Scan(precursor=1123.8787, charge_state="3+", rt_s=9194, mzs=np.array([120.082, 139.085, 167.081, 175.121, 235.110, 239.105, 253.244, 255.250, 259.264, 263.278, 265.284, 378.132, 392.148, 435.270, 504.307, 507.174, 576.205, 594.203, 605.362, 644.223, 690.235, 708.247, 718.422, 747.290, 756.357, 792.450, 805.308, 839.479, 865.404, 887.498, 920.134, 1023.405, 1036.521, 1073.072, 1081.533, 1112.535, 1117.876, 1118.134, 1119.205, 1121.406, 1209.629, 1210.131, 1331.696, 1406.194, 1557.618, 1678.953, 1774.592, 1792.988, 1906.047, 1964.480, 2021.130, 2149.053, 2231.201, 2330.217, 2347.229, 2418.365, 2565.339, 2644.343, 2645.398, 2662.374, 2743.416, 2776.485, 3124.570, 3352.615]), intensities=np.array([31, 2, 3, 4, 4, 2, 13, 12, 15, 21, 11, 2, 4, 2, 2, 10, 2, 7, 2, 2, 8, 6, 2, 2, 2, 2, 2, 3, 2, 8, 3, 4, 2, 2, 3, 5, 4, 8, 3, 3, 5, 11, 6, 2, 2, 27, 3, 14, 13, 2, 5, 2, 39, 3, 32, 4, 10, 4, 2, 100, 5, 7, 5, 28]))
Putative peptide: [Acetyl]-SDFDSNPFADPDLNNPFK[TMTpro]DPSVTQVTR [good]
Formula: C142[13C]7H222N36[15N]2O51
Bonds covered: 11 of 26
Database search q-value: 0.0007
Observed mass: 3368.614 Da
Residues whose order the peaks leave open: S1-F3, D10-N14, P16-D19, P20-T26
What each peak is:
120.082: F immonium
175.121: y1
378.132: int. DFD
392.148: b3
507.174: b4
576.205: b5-H2O
594.203: b5
690.235: b6-H2O
708.247: b6
805.308: b7
887.498: y8
1023.405: b9
1117.876: parent-H2O(3+)
1121.406: b10-NH3
1209.629: y19(2+)
1210.131: y19(2+)+i
1331.696: y21(2+)
1678.953: y12
1792.988: y13
2330.217: y18-NH3
2347.229: y18
2565.339: y20
2644.343: y21-H2O
2645.398: y21-NH3
2662.374: y21

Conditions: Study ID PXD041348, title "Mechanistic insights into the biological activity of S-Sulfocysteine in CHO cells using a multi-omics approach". Sampled organism(s): Cricetulus griseus. The sample: run type: fraction series; strain: CHO-K1 GS; material: cells; extract: tryptic peptides, high pH reversed-phase fraction; fraction: fraction 2. Digestion enzyme: trypsin. These spectra were measured on timsTOF Pro.